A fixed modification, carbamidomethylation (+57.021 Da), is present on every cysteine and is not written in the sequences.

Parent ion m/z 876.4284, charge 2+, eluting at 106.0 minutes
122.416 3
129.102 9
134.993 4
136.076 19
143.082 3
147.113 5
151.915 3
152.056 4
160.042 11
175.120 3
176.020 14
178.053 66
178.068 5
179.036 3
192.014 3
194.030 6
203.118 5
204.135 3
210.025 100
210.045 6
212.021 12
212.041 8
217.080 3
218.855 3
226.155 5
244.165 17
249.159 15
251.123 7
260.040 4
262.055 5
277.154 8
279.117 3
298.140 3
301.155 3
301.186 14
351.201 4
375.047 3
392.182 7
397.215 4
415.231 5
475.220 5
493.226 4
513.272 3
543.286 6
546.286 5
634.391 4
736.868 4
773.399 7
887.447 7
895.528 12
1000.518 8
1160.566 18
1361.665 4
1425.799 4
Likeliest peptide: YLDTVCLNMVQNPGK
Confidence: secure
Mods: only the fixed ones | Elemental formula: C75H122N20O24S2 | Monoisotopic mass: 1750.8382 Da | Share of listed intensity explained: 28% | Cleavages seen: 12 of 14 | Species: Drosophila melanogaster | Neutral mass: 1750.842 Da | Order not fixed by the main ion series: Y1-L2, M9-V10
Fragment assignments: [(147.113, "y1"), (204.135, "y2"), (301.186, "y3"), (415.231, "y4"), (543.286, "y5"), (773.399, "y7"), (887.447, "y8"), (1000.518, "y9"), (1160.566, "y10"), (277.154, "b2"), (392.182, "b3"), (493.226, "b4"), (129.102, "y1-H2O"), (475.220, "b4-H2O"), (249.159, "a2"), (136.076, "imm(Y)")]

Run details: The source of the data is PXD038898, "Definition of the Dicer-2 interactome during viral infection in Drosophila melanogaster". Biological source: Drosophila melanogaster. Conditions of this sample: material: whole adult flies; extract: anti-GFP immunoprecipitate. Protein digestion was performed with trypsin. Spectra were acquired on Q Exactive.